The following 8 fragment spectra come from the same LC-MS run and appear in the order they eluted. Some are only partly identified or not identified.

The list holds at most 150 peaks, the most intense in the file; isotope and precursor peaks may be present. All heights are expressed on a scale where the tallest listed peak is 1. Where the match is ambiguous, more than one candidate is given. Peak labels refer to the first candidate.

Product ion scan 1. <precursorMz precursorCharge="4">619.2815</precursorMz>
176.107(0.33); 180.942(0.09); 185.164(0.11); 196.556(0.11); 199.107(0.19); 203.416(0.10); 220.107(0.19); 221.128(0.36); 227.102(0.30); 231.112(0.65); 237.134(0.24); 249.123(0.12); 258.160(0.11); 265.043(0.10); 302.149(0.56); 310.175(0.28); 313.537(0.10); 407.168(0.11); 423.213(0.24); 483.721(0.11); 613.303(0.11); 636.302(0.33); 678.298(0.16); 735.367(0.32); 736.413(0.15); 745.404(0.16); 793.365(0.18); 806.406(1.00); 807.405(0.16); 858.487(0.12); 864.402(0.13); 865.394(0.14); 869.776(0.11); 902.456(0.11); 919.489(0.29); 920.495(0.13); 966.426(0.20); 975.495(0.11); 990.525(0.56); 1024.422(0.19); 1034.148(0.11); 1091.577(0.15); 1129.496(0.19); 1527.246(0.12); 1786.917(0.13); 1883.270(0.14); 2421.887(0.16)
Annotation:
  310.175 y2
  966.426 y8
  1129.496 y9
  678.298 y11^2
  865.394 y7
  613.303 y5
  483.721 y8^2
Plausible peptides:
- GAWVHPEIDNPEYTHDATMYK - high, 90%
Modified residues: none; Calculated monoisotopic mass: 2473.1009 Da; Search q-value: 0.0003; Measured neutral mass: 2473.097 Da

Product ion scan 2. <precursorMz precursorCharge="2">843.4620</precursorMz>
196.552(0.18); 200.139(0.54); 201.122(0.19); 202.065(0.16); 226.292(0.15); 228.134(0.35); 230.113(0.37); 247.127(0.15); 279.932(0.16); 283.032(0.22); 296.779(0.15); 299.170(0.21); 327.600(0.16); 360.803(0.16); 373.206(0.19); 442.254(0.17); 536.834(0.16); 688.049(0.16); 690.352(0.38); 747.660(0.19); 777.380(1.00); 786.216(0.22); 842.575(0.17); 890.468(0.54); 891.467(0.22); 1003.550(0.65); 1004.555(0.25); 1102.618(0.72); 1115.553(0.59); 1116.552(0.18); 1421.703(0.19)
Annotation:
  777.380 y9
  1102.618 y12
  1003.550 y11
  890.468 y10
  200.139 a2
  690.352 y8
  228.134 b2
  1004.555 y11 M+1
  891.467 y10 M+1
  299.170 b3
  201.122 internal IS
Plausible peptides:
- NIAGEVVLISGSGSGIGR - high, 90%
Modified residues: none; Calculated monoisotopic mass: 1684.9108 Da; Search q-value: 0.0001; Measured neutral mass: 1684.909 Da

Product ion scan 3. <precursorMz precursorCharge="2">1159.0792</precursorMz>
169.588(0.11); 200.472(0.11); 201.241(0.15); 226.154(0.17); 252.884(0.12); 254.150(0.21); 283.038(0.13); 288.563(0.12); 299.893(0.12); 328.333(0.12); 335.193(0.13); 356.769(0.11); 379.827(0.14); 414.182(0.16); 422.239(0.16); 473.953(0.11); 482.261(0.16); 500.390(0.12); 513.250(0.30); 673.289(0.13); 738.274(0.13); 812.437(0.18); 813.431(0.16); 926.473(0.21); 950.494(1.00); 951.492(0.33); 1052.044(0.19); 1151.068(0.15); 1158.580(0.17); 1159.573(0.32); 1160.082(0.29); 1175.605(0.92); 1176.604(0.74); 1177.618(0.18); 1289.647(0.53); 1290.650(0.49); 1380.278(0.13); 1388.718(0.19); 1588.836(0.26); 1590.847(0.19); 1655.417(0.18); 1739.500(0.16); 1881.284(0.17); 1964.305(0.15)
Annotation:
  950.494 y9
  1175.605 y11
  1176.604 y11 M+1
  1289.647 y12
  1290.650 y12 M+1
  951.492 y9 M+1
  513.250 internal PGVC[Carbamidomethyl]V
  1588.836 y15
  254.150 internal PGV
  1388.718 y13
  1177.618 y11 M+2
  414.182 internal PGVC[Carbamidomethyl]
  482.261 y4
  335.193 y3
Plausible peptides:
- SEPGVC[Carbamidomethyl]VSLVNPQPSNGLFSTK - high, 90%
Modified residues: carbamidomethylation on C6; Calculated monoisotopic mass: 2316.1420 Da; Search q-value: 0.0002; Measured neutral mass: 2316.144 Da

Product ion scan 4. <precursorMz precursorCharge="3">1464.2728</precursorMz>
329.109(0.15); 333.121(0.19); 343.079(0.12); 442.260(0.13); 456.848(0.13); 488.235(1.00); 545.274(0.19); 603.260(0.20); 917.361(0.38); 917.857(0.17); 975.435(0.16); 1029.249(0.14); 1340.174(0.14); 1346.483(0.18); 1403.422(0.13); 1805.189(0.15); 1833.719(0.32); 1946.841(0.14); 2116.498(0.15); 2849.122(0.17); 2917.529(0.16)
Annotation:
  488.235 y4
  917.361 y16^2
  1833.719 y16
  603.260 y5
  333.121 internal SMN
  545.274 b5
  917.857 y16^2 M+1
  975.435 y8
Plausible peptides:
- LSMNVGLDEQIEDEPEEELEEEPAEDDSEDKEDDPEDK - low, 60%
Measured neutral mass: 4389.797 Da

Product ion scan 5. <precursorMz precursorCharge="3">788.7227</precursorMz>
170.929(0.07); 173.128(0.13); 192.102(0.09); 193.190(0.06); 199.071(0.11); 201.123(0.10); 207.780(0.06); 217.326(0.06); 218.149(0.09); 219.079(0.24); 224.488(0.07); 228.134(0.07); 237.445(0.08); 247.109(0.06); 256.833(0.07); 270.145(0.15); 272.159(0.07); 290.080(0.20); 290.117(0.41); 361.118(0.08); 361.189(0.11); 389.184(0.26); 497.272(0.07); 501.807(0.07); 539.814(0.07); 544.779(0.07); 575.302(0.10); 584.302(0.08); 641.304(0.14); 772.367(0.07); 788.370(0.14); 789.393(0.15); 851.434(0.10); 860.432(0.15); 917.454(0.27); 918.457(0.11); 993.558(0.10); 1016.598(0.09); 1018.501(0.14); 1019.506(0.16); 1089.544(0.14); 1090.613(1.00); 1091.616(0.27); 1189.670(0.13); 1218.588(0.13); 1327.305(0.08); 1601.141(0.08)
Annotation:
  917.454 y9
  1019.506 y10 M+1
  270.145 b3-H2O
  860.432 y8
  1018.501 y10
  1089.544 y11
  173.128 a2
  1218.588 y12
  918.457 y9 M+1
  575.302 y5
  201.123 b2
  218.149 y2
  584.302 b6-H2O
  361.118 internal C[Carbamidomethyl]EA
  772.367 y7-NH3
  272.159 internal ISA
  497.272 b5-H2O
Plausible peptides:
- ISSINSISALC[Carbamidomethyl]EATGADVEEVAK - high, 90%
Modified residues: carbamidomethylation on C11; Calculated monoisotopic mass: 2363.1526 Da; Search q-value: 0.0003; Measured neutral mass: 2363.146 Da
Probably mixed in: SMAVVPPISLSTTFK (2+, m/z 789.43): b2 219.079, b3 290.117, b4 389.184, y9 993.558, y10 1090.613

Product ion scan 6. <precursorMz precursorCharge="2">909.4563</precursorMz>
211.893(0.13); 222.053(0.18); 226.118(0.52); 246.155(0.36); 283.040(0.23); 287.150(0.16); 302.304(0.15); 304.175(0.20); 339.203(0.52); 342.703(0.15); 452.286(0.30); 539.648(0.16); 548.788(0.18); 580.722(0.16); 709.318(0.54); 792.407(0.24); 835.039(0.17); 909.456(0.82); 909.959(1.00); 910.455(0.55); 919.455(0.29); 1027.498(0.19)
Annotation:
  909.959 prec^2 M+1
  909.456 prec^2
  910.455 prec^2 M+2
  246.155 y2
  792.407 b6
  304.175 b2
  287.150 b2-NH3
Plausible peptides:
- FRPLYDIPYMFEAR - low, 60%
Measured neutral mass: 1816.898 Da

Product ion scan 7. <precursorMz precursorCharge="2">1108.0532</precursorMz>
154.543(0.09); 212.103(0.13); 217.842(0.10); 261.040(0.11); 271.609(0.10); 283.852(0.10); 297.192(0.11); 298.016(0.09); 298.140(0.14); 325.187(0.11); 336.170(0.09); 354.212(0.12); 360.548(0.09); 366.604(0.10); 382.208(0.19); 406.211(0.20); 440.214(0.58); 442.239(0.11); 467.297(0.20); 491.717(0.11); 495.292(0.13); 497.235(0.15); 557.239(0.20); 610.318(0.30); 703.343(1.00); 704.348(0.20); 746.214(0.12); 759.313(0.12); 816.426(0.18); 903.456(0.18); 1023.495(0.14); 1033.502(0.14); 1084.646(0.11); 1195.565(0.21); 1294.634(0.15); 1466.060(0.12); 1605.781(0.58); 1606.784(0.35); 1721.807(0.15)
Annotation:
  703.343 y6
  1605.781 y14
  440.214 internal PGGLD
  1606.784 y14 M+1
  610.318 b7
  1195.565 y10
  557.239 internal PAEMQ
  406.211 y3
  467.297 a6
  704.348 y6 M+1
  382.208 b5
  903.456 y8
  816.426 y7
  1294.634 y11
  298.140 internal PAE
  495.292 b6
  212.103 internal GPG
  354.212 a5
  297.192 a4
  325.187 b4
Plausible peptides:
- LGPGGLDPVDVYESLPAEMQK - very high, 99%
Modified residues: none; Calculated monoisotopic mass: 2214.0878 Da; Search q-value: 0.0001; Measured neutral mass: 2214.092 Da

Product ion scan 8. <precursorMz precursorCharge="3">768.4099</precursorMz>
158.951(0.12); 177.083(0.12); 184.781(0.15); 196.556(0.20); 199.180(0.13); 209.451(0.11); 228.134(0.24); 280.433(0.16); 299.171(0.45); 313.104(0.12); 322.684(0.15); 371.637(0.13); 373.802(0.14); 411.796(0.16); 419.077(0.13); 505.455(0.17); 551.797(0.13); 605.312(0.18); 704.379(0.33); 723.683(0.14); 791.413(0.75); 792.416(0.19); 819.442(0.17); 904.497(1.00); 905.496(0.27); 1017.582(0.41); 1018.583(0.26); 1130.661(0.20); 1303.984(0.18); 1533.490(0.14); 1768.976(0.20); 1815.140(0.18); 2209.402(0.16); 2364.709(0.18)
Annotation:
  904.497 y8
  791.413 y7
  299.171 b3
  1017.582 y9
  704.379 y6
  905.496 y8 M+1
  1018.583 y9 M+1
  228.134 b2
  1130.661 y10
  792.416 y7 M+1
  605.312 y5
Plausible peptides:
- INALTAASEAAC[Carbamidomethyl]LILSVDETIK - high, 90%
Modified residues: carbamidomethylation on C12; Calculated monoisotopic mass: 2302.2090 Da; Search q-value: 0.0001; Measured neutral mass: 2302.208 Da

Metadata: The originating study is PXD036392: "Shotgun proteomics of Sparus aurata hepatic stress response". Origin (species): Sparus aurata. Recorded for this sample: material: liver; trial: net handling; time: 45 days. Digestion was done with trypsin. Analysis was carried out on Q Exactive.